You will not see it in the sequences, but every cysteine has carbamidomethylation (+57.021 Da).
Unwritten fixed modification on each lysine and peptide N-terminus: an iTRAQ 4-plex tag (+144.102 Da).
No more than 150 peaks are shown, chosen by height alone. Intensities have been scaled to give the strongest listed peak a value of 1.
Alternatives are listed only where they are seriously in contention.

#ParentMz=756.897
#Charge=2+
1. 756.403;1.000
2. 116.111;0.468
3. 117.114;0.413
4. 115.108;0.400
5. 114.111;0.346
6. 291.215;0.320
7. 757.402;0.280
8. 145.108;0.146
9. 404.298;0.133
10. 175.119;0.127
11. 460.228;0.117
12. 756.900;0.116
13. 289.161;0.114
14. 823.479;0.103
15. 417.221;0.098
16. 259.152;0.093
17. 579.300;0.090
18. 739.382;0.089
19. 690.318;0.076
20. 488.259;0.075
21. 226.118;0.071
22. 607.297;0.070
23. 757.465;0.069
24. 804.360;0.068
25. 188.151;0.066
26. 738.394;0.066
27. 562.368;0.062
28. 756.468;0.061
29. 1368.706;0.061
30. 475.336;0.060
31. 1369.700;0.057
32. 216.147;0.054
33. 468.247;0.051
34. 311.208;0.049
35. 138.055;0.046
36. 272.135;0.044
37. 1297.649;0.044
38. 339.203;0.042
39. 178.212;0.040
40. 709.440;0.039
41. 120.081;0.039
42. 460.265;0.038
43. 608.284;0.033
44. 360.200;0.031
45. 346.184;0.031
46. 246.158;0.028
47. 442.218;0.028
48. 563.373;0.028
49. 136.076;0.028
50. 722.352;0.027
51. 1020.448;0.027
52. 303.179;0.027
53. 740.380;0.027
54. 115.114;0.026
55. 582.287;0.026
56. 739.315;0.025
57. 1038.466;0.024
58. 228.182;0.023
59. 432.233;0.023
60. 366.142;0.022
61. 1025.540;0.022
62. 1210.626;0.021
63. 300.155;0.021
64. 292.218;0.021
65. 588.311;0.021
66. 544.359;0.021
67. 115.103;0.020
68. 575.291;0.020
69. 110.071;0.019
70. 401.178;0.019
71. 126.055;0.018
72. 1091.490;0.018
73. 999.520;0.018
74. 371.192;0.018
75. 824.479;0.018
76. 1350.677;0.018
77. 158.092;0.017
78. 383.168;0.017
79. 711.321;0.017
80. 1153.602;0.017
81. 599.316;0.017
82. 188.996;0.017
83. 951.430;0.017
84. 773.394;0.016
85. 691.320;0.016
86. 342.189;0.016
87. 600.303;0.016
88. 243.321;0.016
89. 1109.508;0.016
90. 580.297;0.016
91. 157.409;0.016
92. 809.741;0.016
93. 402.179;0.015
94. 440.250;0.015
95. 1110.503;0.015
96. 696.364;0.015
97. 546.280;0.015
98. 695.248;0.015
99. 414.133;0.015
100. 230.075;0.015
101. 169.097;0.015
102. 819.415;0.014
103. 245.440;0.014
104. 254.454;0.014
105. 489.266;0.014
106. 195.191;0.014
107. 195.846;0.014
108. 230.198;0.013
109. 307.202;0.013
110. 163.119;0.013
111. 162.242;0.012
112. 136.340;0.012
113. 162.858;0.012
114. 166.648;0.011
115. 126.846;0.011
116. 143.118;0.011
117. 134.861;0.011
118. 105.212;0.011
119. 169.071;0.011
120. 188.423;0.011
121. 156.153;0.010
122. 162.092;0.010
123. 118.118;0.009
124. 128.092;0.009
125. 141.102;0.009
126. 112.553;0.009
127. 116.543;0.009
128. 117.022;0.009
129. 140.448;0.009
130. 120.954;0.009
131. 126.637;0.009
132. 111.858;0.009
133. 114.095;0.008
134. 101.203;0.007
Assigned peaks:
291.215	y1 +K
404.298	y2 +I
475.336	y3 +A
562.368	y4 +S
709.440	y5 +F
823.479	y7 +GG
1025.540	y9 +SD
1153.602	y11 +GA
1210.626	y12 +G
1297.649	y13 +S
216.147	b1 +A
303.179	b2 +S
360.200	b3 +G
417.221	b4 +G
488.259	b5 +A
575.291	b6 +S
690.318	b7 +D
804.360	b9 +GG
951.430	b10 +F
1038.466	b11 +S
1109.508	b12 +A
544.359	y4-H2O
342.189	b3-H2O
1020.448	b11-H2O
1091.490	b12-H2O
188.151	a1
460.265	a5
756.900	parent++
230.075	int(DGG)
120.081	imm F
145.108	whole tag
114.111	reporter ion
115.103	reporter ion
115.108	reporter ion
115.114	reporter ion
116.111	reporter ion
117.114	reporter ion
118.118	reporter ion M+1
292.218	y1 M+1
489.266	b5 M+1
563.373	y4 M+1
691.320	b7 M+1
824.479	y7 M+1
1110.503	b12 M+1
Ranked matches:
1) ASGGASDGGFSAIK [99%]
Modified residues: only the fixed ones
Formula: C59[13C]6H105N17[15N]2O22
Monoisotopic mass: 1511.7824 Da
Bonds covered: 12 of 13
From protein: Proline dehydrogenase 1, mitochondrial (Prodh, Q9WU79)
Neutral mass: 1511.779 Da

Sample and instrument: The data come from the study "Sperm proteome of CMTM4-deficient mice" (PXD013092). Sample source (organism): Mus musculus. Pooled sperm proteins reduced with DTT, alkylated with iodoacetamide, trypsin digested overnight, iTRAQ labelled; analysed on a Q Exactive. Sample conditions: material: sperm; itraq mix: Cmtm4 knockout and wild type. Proteins were cut into peptides with trypsin. MS instrument: Q Exactive.